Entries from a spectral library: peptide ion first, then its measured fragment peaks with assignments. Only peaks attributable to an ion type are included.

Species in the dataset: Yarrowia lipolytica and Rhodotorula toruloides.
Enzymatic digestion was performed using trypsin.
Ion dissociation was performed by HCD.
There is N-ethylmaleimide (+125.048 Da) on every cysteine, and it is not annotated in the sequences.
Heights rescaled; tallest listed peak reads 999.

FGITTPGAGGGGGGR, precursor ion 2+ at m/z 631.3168
120.080 / 42 [immonium F], 175.118 / 22 [y1],
187.143 / 68 [internal IT-CO], 205.096 / 47 [b2],
215.137 / 44 [internal IT], 318.180 / 35 [b3],
371.682 / 129 [y10^2+], 401.217 / 36 [b4-H2O],
422.206 / 53 [y11^2+], 492.281 / 26 [a5],
502.265 / 61 [b5-H2O], 517.247 / 70 [y7],
520.274 / 37 [b5], 622.312 / 42 [precursor-H2O^2+],
645.306 / 48 [y9], 742.358 / 999 [y10],
843.403 / 133 [y11], 944.452 / 224 [y12]
Assignment confidence: 0.99

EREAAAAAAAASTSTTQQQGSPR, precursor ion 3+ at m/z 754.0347
272.170 / 454 [y2], 359.204 / 124 [y3],
385.692 / 545 [b8^2+], 416.223 / 330 [y4],
421.211 / 999 [b9^2+], 456.729 / 658 [b10^2+],
492.245 / 189 [b11^2+], 526.759 / 183 [b12-H2O^2+],
535.761 / 119 [b12^2+], 544.285 / 196 [y5],
577.281 / 183 [b13-H2O^2+], 628.308 / 91 [b6],
639.300 / 72 [y12^2+], 672.342 / 232 [y6],
699.339 / 209 [b7], 721.844 / 135 [b16-H2O^2+],
770.377 / 355 [b8], 800.398 / 294 [y7],
841.413 / 542 [b9], 901.448 / 331 [y8],
912.453 / 365 [b10], 983.493 / 360 [b11],
1002.495 / 422 [y9], 1053.506 / 135 [b12-NH3],
1070.506 / 149 [b12], 1089.525 / 469 [y10],
1171.574 / 128 [b13], 1190.576 / 282 [y11],
1241.588 / 244 [b14-NH3], 1277.607 / 332 [y12],
1348.660 / 168 [y13]
Assignment confidence: 0.98

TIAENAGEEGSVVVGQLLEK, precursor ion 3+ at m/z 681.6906
171.150 / 100 [internal VV-CO], 187.144 / 379 [a2],
199.144 / 72 [internal VV], 215.139 / 200 [b2],
389.242 / 152 [y3], 502.326 / 72 [y4],
600.295 / 76 [b6], 687.406 / 999 [y6],
786.476 / 882 [y7], 885.544 / 857 [y8],
915.413 / 96 [b9], 954.414 / 89 [b10-H2O],
972.428 / 69 [b10], 984.615 / 130 [y9],
1041.454 / 369 [b11-H2O], 1042.438 / 70 [b11-NH3],
1059.465 / 180 [b11], 1128.676 / 92 [y11],
1140.516 / 215 [b12-H2O], 1158.525 / 175 [b12]
Assignment confidence: 0.99